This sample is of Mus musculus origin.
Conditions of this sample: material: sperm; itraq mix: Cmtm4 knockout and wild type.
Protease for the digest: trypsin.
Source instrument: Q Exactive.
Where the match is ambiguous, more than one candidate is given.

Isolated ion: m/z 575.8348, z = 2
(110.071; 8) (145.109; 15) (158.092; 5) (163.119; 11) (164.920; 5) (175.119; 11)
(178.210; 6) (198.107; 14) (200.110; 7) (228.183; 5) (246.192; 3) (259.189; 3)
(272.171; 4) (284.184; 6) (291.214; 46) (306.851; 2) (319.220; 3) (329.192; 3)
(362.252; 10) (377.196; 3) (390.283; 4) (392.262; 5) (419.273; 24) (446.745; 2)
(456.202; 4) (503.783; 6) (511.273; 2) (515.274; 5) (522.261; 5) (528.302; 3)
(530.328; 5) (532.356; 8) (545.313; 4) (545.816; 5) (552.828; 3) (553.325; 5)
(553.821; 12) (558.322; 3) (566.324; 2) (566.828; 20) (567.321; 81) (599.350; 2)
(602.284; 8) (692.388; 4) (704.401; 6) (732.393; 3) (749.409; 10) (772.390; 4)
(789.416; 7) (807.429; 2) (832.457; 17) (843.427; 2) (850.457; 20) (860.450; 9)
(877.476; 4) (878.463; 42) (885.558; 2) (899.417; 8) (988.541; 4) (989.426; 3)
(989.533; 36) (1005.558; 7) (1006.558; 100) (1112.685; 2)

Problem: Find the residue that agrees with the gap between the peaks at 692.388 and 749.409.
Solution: The peaks are 57.021 apart, matching glycine (G) with residue mass 57.021.

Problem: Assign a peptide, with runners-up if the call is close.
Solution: [iTRAQ4plex]-RTGC[Carbamidomethyl]IGAK[iTRAQ4plex] (99%)

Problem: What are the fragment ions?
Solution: 291.214: y1, 362.252: y2, 419.273: y3, 532.356: y4, 692.388: y5, 749.409: y6, 850.457: y7, 732.393: b5, 789.416: b6, 860.450: b7, 602.284: b4-NH3, 772.390: b6-NH3, 843.427: b7-NH3, 704.401: a5, 832.457: a7, 566.828: p-H2O++, 567.321: p-NH3++, 145.109: tag ion

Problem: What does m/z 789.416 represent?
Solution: The peak at m/z 789.416 is assigned to b6, which represents the first 6 residues (RTGCIG), charge 1+.